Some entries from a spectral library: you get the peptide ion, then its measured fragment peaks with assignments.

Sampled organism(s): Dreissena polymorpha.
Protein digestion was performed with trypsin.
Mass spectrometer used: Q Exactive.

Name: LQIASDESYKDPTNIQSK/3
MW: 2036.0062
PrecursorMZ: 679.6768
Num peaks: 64
147.113 8 y1
157.134 8 int. IA-CO
172.072 9
175.119 12
184.072 13
185.129 8 int. IA
197.128 10
201.098 10
203.067 7 int. SD
208.097 20
214.155 14 a2
225.123 36 b2-NH3
229.093 11
234.145 28 y2
241.094 23
242.150 100 b2
245.077 8 int. DE
255.145 9
258.119 6
272.171 63
286.114 13
298.115 8
314.101 6 int. SDE-H2O
325.126 19
332.108 11 int. SDE
343.137 6
344.194 14 y3-H2O
345.176 17 y3-NH3
355.233 8 b3
362.203 18 y3
382.147 18
403.144 6 int. ASDE
439.170 10
468.293 65
475.288 9 y4
496.191 7
589.328 7 y5
599.333 53
640.830 7 y11(2+)
669.346 6
670.798 6
705.347 8 y12(2+)
714.363 31
762.856 7 y13(2+)
770.411 6 y7-NH3
787.431 63 y7
806.378 12 y14(2+)
825.330 7
841.902 22 y15(2+)
845.397 10
896.362 11
898.438 21 y16(2+)
902.440 50
959.444 33
1009.445 17
1016.464 39
1030.557 18 y9
1031.541 8
1073.490 31
1120.479 7
1130.511 20
1193.622 9 y10
1280.652 11 y11
1321.592 8
Estimated confidence: confident, 99%

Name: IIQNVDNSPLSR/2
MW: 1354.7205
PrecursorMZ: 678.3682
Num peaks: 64
101.071 35 Q immonium
110.071 9
120.081 7
127.087 3
129.102 28
131.118 3
136.076 7
175.119 20 y1
183.149 4
186.124 8 int. NV-CO
198.087 10
199.181 100 a2
213.609 4
213.634 8
214.119 3 int. NV
214.155 3 int. IQ-CO
225.098 8
226.083 10
227.176 29 b2
242.151 17 int. IQ
243.108 21 int. QN
262.152 12 y2
272.171 2
280.130 3
297.156 10
325.151 10
327.202 2
329.141 3
342.175 8 int. QNV
355.234 18 b3
356.193 4 int. IQN
439.194 3
455.262 11 y4-NH3
469.277 8 b4
472.287 43 y4
547.766 4
556.278 42 y10-H2O(2+)
559.320 29 y5
560.316 3
568.343 3 b5
641.255 3
656.336 8 y6-NH3
673.363 60 y6
770.377 3 y7-H2O
771.363 9 y7-NH3
783.373 3
788.390 99 y7
798.372 3
887.460 47 y8
897.448 4
968.453 2
983.495 3 y9-H2O
984.474 9 y9-NH3
1001.502 86 y9
1012.468 3
1082.516 3
1095.506 3
1111.536 10
1112.536 40 y10-NH3
1129.557 45 y10
1140.533 8
1242.638 4 y11
1253.604 3
1254.635 3
Estimated confidence: confident, 99%

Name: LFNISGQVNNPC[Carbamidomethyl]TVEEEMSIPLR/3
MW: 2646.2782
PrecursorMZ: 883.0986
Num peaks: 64
183.149 28
186.123 19
199.180 24
201.123 26
204.134 17
211.144 24
215.138 16
227.175 16
228.133 23
229.117 17
233.165 33 a2
243.080 15
260.106 52
261.158 37 b2
275.080 21
283.140 16
284.197 21
343.159 17
368.229 18 y3-NH3
374.149 60
375.201 38 b3
385.255 92 y3
414.272 60
445.218 17
498.339 27 y4
510.254 31
585.371 44 y5
623.336 19
716.417 31 y6
746.376 41
760.408 14 b7
827.432 18 y7-H2O
844.426 22
845.458 48 y7
846.443 18
850.767 14
855.454 33
859.457 25 b8
872.102 24
904.458 14
905.459 16
929.496 17
939.438 19
956.487 16 b9-NH3
957.482 18 y8-NH3
958.488 47
972.487 18
973.509 35 b9
974.500 54 y8
1028.530 16
1042.492 21
1085.558 41
1087.547 17 b10
1101.557 23
1103.542 68 y9
1105.546 59
1192.595 44
1202.608 33 y10
1293.636 100
1303.644 26 y11
1339.648 19
1392.687 16
1506.745 32
1560.745 19 y13
Estimated confidence: confident, 99%